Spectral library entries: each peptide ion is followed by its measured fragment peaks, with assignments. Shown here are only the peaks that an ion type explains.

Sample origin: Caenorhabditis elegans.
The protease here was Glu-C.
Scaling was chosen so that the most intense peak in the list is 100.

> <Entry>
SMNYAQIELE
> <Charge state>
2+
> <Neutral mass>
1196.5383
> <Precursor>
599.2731
  333.119: 10 b3
  496.184: 22 b4
  503.264: 35 y4
  550.198: 8 b5-17
  567.223: 28 b5
  613.323: 4 y5-18
  631.327: 21 y5
  677.264: 13 b6-18
  678.254: 21 b6-17
  684.366: 4 y6-18
  695.282: 65 b6
  702.360: 15 y6
  808.369: 45 b7
  919.398: 10 b8-18
  920.394: 26 b8-17
  937.414: 100 b8
  1032.479: 4 b9-18
  1050.498: 14 b9
Confidence: 99%

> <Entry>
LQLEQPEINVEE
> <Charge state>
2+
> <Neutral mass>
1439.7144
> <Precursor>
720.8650
  467.248: 20 b4-17
  473.182: 9 y4-17
  553.295: 15 internal PEINV
  612.333: 74 b5
  709.381: 5 b6
  732.342: 32 y6
  811.389: 13 y7-18
  821.417: 4 b7-17
  829.397: 100 y7
  838.439: 32 b7
  933.506: 9 b8-18
  951.510: 55 b8
  957.449: 7 y8
  1065.540: 35 b9
  1164.614: 6 b10
  1199.561: 3 y10
Confidence: 99%

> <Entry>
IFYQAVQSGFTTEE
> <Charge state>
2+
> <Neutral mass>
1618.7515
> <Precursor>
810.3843
  552.276: 14 b4
  623.313: 87 b5
  694.394: 10 a6
  722.386: 100 b6
  770.320: 81 y7
  850.450: 54 b7
  898.382: 99 y8
  937.477: 11 b8
  994.493: 13 b9
  1141.568: 28 b10
  1242.610: 40 b11
Confidence: 99%